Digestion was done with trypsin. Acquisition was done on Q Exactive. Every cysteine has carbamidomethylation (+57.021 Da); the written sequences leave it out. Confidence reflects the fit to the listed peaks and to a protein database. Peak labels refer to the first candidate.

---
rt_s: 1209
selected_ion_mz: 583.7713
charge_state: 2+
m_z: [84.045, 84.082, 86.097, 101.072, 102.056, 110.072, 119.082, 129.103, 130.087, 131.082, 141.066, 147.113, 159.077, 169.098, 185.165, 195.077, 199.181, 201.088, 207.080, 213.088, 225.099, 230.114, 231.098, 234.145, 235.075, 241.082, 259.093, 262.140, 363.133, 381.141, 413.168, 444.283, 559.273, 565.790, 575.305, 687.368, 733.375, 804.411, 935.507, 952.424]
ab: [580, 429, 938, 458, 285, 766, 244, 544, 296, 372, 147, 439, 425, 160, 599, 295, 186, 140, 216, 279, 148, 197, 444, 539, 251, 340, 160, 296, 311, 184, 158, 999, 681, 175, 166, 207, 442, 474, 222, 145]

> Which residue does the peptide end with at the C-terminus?
Lysine, K.

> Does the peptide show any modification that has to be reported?
Affirmative: oxidation on M1.

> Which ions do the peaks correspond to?
147.113,y1 +K
234.145,y2 +S
444.283,y4 +PI
733.375,y7 +SSD
804.411,y8 +A
235.075,b2 +M[Oxidation]S
363.133,b3 +Q
129.103,y1-H2O
130.087,y1-NH3
207.080,a2
84.045,immonium Q-NH3
84.082,immonium K-NH3
86.097,immonium L/I
101.072,immonium Q

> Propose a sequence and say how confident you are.
M[Oxidation]SQASSDPISK
Assignment confidence: almost certain, 99%